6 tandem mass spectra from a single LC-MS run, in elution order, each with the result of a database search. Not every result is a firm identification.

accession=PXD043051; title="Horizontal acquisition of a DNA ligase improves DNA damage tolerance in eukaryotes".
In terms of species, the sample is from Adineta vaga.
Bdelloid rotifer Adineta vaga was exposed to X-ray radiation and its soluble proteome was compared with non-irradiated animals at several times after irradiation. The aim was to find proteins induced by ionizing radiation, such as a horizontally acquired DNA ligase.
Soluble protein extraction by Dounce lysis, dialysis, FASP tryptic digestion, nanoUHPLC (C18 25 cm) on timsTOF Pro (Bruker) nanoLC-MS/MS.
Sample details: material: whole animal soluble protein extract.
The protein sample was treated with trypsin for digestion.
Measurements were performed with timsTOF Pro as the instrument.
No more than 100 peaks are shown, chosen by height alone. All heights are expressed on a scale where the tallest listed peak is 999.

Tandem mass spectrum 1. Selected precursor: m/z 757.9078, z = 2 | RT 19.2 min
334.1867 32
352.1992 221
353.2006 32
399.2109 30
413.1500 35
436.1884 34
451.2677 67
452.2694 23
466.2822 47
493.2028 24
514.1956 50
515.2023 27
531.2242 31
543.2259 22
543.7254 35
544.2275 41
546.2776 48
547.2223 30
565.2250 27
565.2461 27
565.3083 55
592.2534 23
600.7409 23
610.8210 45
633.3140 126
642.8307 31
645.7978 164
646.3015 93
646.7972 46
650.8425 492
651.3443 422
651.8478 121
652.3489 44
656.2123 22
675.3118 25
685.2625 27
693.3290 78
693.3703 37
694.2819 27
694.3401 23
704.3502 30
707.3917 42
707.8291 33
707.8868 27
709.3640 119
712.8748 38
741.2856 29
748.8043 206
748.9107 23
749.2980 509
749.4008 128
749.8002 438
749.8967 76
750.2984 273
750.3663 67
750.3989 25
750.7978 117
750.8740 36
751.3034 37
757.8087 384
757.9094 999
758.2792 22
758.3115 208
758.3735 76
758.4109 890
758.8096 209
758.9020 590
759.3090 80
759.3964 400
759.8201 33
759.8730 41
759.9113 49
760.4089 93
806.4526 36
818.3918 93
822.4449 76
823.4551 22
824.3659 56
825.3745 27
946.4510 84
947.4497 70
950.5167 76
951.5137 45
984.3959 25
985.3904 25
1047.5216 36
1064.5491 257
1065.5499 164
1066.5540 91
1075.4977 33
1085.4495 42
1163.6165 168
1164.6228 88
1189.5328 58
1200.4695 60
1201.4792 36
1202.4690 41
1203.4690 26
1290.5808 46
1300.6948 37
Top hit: TLHVNQLNEYKR, very high
Marked peaks:
  757.9094 p(2+)
  650.8425 y10(2+)
  651.3443 y10(2+) isotope
  1064.5491 y8
  352.1992 b3
  1163.6165 y9
  1065.5499 y8 isotope
  749.4008 p-17(2+)
  651.8478 y10(2+) 2nd isotope
  709.3640 y5
  1066.5540 y8 2nd isotope
  1164.6228 y9 isotope
  749.8967 p-17(2+) isotope
  822.4449 y6
  950.5167 y7
  451.2677 b4
  565.3083 b5
  466.2822 y3
  951.5137 y7 isotope
  652.3489 y10(2+) 3rd isotope
  707.3917 y11(2+)
  693.3703 b6
  1300.6948 y10
  806.4526 b7
  1047.5216 y8-17
  334.1867 b3-18
  353.2006 b3 isotope
  707.8868 y11(2+) isotope
  750.3989 p-17(2+) 2nd isotope
  748.9107 p-18(2+)
  452.2694 b4 isotope
  823.4551 y6 isotope

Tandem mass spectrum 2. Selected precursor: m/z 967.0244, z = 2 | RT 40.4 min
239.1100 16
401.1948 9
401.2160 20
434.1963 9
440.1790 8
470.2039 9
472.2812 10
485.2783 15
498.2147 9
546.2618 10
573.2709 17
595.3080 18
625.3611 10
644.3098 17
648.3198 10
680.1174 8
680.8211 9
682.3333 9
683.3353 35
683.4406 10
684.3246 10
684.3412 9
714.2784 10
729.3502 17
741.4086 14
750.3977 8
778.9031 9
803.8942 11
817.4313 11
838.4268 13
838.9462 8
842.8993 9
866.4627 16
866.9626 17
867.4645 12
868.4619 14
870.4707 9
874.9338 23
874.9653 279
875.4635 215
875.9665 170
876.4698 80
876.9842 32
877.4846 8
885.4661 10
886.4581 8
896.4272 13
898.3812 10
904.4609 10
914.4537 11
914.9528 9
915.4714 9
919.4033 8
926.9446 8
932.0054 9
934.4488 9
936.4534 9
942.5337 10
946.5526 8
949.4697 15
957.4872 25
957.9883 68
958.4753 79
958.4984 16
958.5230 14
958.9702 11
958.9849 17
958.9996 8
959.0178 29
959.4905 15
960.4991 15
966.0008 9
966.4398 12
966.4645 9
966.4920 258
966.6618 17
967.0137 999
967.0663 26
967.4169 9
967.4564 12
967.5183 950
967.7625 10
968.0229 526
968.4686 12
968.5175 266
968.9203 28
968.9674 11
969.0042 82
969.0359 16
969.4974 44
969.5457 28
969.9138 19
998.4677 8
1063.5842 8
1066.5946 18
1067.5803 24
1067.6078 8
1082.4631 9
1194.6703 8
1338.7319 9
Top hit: ALPPSESGKPVLIAGDPER, very high
Marked peaks:
  874.9653 y17(2+)
  875.4635 y17(2+) isotope
  875.9665 y17(2+) 2nd isotope
  876.4698 y17(2+) 3rd isotope
  969.5457 y9
  401.2160 y3
  595.3080 b6
  1066.5946 y10
  866.9626 y17-17(2+) isotope
  644.3098 y6
  573.2709 y5
  866.4627 y17-17(2+)
  485.2783 y9(2+)
  958.5230 p-17(2+)
  867.4645 y17-17(2+) 2nd isotope
  817.4313 y16-18(2+)
  870.4707 y8
  1338.7319 y13
  682.3333 b7
  1194.6703 y11
  1063.5842 b11

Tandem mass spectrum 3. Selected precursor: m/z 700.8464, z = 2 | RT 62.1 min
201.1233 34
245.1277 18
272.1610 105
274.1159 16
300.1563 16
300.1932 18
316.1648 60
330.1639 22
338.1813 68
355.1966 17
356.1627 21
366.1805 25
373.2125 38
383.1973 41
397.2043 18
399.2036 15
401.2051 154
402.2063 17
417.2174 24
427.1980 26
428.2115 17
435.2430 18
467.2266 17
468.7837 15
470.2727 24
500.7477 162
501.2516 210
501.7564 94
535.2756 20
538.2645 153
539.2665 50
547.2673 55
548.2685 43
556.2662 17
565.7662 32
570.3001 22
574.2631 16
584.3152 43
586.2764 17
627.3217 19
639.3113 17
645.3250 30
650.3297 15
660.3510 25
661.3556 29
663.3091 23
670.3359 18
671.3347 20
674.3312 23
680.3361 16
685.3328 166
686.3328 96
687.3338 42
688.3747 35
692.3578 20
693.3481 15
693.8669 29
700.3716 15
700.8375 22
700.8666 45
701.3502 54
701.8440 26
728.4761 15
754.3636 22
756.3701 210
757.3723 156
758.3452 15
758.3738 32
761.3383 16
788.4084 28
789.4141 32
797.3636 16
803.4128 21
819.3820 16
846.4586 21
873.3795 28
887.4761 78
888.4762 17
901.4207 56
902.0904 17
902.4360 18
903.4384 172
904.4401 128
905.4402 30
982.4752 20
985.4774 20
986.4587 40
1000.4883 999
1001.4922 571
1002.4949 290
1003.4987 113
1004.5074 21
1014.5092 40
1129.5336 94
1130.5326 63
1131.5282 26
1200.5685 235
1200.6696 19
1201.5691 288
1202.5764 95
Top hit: TVAEPFAFAEYR, very high
Marked peaks:
  1000.4883 y8
  1001.4922 y8 isotope
  1002.4949 y8 2nd isotope
  1201.5691 y10 isotope
  1200.5685 y10
  756.3701 y6
  903.4384 y7
  685.3328 y5
  500.7477 y8(2+)
  757.3723 y6 isotope
  401.2051 b4
  538.2645 y4
  904.4401 y7 isotope
  1003.4987 y8 3rd isotope
  272.1610 b3
  686.3328 y5 isotope
  1202.5764 y10 2nd isotope
  1129.5336 y9
  338.1813 y2
  1130.5326 y9 isotope
  316.1648 int(PFA)
  539.2665 y4 isotope
  687.3338 y5 2nd isotope
  383.1973 b4-18
  201.1233 b2
  758.3738 y6 2nd isotope
  905.4402 y7 2nd isotope
  645.3250 b6
  1131.5282 y9 2nd isotope
  366.1805 int(FAF)
  982.4752 y8-18
  627.3217 b6-18
  245.1277 int(PF)
  402.2063 b4 isotope
  556.2662 y9-18(2+)
  467.2266 y3
  300.1563 int(VAE)
  650.3297 y11(2+)

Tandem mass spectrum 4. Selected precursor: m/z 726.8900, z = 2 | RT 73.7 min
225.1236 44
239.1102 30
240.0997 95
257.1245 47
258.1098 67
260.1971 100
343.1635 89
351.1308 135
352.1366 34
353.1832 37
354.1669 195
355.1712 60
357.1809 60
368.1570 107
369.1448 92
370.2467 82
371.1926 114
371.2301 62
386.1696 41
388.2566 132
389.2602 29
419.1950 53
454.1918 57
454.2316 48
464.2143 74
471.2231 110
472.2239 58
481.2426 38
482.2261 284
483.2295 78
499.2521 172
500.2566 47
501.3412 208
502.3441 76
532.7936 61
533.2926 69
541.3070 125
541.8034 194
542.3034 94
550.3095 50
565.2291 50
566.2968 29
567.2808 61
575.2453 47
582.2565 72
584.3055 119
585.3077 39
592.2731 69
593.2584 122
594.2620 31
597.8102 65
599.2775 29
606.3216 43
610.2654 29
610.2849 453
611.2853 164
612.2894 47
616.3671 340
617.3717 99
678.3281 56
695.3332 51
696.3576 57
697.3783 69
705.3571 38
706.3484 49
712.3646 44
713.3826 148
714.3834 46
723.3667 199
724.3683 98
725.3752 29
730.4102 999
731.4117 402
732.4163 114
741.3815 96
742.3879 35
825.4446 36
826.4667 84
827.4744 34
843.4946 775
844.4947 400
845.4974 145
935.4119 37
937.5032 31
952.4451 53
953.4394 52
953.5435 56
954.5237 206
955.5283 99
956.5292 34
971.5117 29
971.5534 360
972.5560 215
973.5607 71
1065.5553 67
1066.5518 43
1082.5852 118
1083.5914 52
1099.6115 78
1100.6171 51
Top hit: (pyro)-QLEQQLNDLQIK, low; alternatively (pyro)-QLEQQLNDIQIK, low
Marked peaks for the leading candidate:
  730.4102 y6
  843.4946 y7
  610.2849 b5
  731.4117 y6 isotope
  844.4947 y7 isotope
  971.5534 y8
  616.3671 y5
  482.2261 b4
  972.5560 y8 isotope
  501.3412 y4
  954.5237 y8-17
  723.3667 b6
  354.1669 b3
  499.2521 int(LEQQ)
  611.2853 b5 isotope
  713.3826 y6-17
  845.4974 y7 2nd isotope
  388.2566 y3
  541.3070 y9-18(2+)
  593.2584 b5-17
  1082.5852 y9-17
  371.1926 int(LEQ)
  732.4163 y6 2nd isotope
  471.2231 int(QLND)
  368.1570 int(EQQ-18)
  260.1971 y2
  955.5283 y8-17 isotope
  617.3717 y5 isotope
  724.3683 b6 isotope
  240.0997 int(EQ-18)
  343.1635 int(LND)
  826.4667 y7-17
  370.2467 y3-18
  1099.6115 y9
  483.2295 b4 isotope
  502.3441 y4 isotope
  464.2143 b4-18
  973.5607 y8 2nd isotope
  592.2731 b5-18
  258.1098 int(EQ)
  371.2301 y3-17
  355.1712 b3 isotope
  472.2239 int(QLND) isotope
  953.5435 y8-18
  952.4451 b8
  1083.5914 y9-17 isotope
  1100.6171 y9 isotope
  550.3095 y9(2+)
  706.3484 b6-17
  454.2316 a4
  257.1245 int(QQ)
  500.2566 int(LEQQ) isotope
  612.2894 b5 2nd isotope
  714.3834 y6-17 isotope
  225.1236 b2
  606.3216 y10-17(2+)
  386.1696 int(EQQ)
  705.3571 b6-18
  353.1832 int(LEQ-18)
  935.4119 b8-17
  827.4744 y7-17 isotope
  956.5292 y8-17 2nd isotope
  594.2620 b5-17 isotope
  389.2602 y3 isotope
  725.3752 b6 2nd isotope

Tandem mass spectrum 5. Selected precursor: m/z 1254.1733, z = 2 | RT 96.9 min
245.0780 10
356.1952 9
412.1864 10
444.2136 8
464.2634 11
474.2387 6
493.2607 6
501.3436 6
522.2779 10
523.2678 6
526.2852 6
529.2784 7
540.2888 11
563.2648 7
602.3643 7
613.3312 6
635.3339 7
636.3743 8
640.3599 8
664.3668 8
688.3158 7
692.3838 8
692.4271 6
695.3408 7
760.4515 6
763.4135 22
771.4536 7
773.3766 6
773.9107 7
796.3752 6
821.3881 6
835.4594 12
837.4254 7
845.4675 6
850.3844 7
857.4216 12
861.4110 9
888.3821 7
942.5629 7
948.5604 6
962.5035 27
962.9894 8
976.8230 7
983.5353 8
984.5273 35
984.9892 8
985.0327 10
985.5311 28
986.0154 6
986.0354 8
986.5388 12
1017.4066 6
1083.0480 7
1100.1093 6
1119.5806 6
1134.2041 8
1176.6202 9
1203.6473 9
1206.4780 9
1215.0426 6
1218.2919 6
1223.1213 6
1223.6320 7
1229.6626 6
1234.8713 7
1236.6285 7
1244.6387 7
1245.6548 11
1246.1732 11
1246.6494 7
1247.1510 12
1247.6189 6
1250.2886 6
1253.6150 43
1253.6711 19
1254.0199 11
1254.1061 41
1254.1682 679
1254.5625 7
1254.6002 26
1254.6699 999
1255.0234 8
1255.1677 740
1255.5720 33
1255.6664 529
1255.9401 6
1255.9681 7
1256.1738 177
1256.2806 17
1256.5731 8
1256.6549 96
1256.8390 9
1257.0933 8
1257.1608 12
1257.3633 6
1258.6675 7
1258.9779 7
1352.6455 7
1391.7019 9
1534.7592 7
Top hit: YFTKPPLDQIQSAAIAAVEAAFR, high
Marked peaks:
  1254.6699 p(2+) isotope
  1255.1677 p(2+) 2nd isotope
  1254.1682 p(2+)
  1255.6664 p(2+) 3rd isotope
  984.5273 y19(2+)
  962.5035 b8
  763.4135 y7
  540.2888 b4
  464.2634 y4
  1245.6548 p-17(2+)
  522.2779 b4-18
  985.0327 y19(2+) isotope
  412.1864 b3
  1176.6202 y12
  1203.6473 b10
  692.3838 y6
  664.3668 int(PPLDQI)
  523.2678 b4-17

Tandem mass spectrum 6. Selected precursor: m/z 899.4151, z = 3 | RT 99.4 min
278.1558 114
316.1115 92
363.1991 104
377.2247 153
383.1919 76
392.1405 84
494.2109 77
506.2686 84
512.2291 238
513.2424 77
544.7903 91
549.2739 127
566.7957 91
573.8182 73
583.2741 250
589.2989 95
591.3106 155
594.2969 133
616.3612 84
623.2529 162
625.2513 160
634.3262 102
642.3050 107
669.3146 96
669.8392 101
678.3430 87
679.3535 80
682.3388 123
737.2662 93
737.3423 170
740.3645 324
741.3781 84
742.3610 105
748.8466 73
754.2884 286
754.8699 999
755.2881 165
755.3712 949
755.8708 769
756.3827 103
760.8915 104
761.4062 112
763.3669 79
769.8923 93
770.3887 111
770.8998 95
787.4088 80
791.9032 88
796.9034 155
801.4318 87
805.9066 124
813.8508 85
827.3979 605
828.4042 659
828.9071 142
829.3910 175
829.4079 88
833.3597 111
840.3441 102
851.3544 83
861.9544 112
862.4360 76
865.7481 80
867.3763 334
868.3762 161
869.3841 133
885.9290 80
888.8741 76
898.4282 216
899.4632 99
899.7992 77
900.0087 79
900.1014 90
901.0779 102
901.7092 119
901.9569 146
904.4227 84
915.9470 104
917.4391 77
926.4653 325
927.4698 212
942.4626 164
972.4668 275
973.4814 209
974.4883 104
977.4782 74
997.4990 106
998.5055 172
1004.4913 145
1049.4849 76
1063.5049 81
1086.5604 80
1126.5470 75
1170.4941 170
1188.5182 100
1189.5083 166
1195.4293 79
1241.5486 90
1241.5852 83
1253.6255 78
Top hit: SMFQEMLSSFPGIDEAVSFSEVMK, very high
Marked peaks:
  754.8699 y14(2+)
  755.3712 y14(2+) isotope
  755.8708 y14(2+) 2nd isotope
  828.4042 y15(2+)
  827.3979 y7
  867.3763 b7
  926.4653 y8
  740.3645 y6
  754.2884 b6
  583.2741 int(PGIDEA)
  927.4698 y8 isotope
  1170.4941 b10-18
  755.2881 b6 isotope
  623.2529 b5
  868.3762 b7 isotope
  377.2247 y3
  828.9071 y15(2+) isotope
  869.3841 b7 2nd isotope
  278.1558 y2
  997.4990 y9
  1188.5182 b10
  669.3146 y12-17(2+)
  737.2662 b6-17
  829.4079 y15(2+) 2nd isotope
  506.2686 y4
  1241.5852 y11
  494.2109 b4
  383.1919 int(PGID)
  1126.5470 y10